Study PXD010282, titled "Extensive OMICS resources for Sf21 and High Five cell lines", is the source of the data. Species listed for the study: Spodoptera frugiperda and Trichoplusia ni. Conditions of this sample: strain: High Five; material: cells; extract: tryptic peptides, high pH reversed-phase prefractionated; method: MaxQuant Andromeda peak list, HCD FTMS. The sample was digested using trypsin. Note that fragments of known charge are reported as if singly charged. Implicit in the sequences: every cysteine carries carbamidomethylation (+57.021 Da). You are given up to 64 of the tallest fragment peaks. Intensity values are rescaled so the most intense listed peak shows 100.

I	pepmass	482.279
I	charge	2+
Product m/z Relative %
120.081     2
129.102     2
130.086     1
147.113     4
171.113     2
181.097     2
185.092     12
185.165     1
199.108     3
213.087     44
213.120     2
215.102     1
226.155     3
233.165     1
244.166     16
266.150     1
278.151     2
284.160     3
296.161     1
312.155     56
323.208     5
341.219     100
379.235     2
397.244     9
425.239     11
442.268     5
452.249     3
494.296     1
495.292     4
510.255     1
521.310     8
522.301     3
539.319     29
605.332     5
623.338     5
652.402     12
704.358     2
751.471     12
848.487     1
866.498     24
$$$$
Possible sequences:
1. PDVIPTPPK (almost certain)
Modified residues: none
Chemical formula: C45H74N10O13
Calculated monoisotopic mass: 962.5437 Da
Bond coverage: 8 of 8
Protein: Protein D3-like (LOC113503211, A0A7E5WKN5)
Position in protein: 15-23
Specificity: one end was not made by the enzyme
Order taken from the database: none
Identified fragments:
147.113  y(1)
244.166  y(2)
341.219  y(3)
442.268  y(4)
539.319  y(5)
652.402  y(6)
751.471  y(7)
866.498  y(8)
213.087  b(2)
312.155  b(3)
425.239  b(4)
623.338  b(6)
129.102  y(1)-18
130.086  y(1)-17
226.155  y(2)-18
323.208  y(3)-18
213.120  y(4)-17^2+
521.310  y(5)-18
848.487  y(8)-18
605.332  b(6)-18
185.092  a(2)
284.160  a(3)
397.244  a(4)
171.113  internal PT-28
181.097  internal PT-18
199.108  internal PT
215.102  internal DV
278.151  internal PTP-18
296.161  internal PTP